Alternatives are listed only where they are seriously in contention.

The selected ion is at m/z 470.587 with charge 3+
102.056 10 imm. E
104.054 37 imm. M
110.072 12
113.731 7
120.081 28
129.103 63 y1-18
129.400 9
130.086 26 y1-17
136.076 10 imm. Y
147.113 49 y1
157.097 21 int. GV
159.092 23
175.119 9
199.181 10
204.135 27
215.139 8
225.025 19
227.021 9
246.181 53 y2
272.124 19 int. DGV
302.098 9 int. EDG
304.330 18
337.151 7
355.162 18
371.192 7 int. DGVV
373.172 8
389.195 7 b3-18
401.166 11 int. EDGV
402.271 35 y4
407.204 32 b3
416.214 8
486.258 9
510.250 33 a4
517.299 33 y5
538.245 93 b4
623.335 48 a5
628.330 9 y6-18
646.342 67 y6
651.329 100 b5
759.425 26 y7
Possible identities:
1) RYSMLIEDGVVK (firm, 99%)
Explained intensity: 78%
Precursor neutral mass: 1408.739 Da
Order not shown by the fragments: R1-S3, G9-V10

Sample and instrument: Proteins were proteolysed with trypsin. Data acquired on Q Exactive.